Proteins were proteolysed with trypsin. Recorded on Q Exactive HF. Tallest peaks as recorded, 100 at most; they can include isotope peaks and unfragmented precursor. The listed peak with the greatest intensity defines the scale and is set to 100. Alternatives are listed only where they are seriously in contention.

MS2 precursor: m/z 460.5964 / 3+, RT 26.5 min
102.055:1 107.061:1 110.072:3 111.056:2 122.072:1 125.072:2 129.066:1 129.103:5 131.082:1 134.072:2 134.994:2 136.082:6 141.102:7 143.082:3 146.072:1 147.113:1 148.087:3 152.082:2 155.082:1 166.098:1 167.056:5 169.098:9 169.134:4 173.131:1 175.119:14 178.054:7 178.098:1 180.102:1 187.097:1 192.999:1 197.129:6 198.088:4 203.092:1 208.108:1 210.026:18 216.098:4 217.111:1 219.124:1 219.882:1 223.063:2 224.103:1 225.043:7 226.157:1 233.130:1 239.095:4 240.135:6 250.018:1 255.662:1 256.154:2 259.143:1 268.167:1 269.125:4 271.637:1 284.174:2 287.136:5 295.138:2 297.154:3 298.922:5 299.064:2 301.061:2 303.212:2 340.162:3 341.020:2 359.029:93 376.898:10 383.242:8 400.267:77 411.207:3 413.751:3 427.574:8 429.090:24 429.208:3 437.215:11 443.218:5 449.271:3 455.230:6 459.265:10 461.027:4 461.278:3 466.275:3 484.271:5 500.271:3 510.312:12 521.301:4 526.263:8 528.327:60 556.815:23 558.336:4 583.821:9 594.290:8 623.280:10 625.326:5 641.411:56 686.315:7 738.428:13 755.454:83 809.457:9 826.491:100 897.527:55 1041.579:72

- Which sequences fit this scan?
  VPAAGSAANIQPKR (0.99)

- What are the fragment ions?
  internal AG at 129.07, internal PA-CO at 141.10, internal AA at 143.08, internal PA at 169.10, a2 at 169.13, y1 at 175.12, b2 at 197.13, internal AGS-H2O at 198.09, internal AGS at 216.10, internal PK at 226.16, internal PAA at 240.14, y4-NH3++ at 256.15, b3 at 268.17, internal AAGS at 287.14, internal PAAG at 297.15, y2 at 303.21, y3-NH3 at 383.24, y3 at 400.27, y7++ at 413.75, y13+++ at 427.57, y8++ at 449.27, y9-NH3++ at 484.27, y4-H2O at 510.31, y10++ at 521.30, y4 at 528.33, y11++ at 556.82, y12-NH3++ at 583.82, b8 at 625.33, y5 at 641.41, y6-NH3 at 738.43, y6 at 755.45, y7-NH3 at 809.46, y7 at 826.49, y8 at 897.53, y10 at 1041.58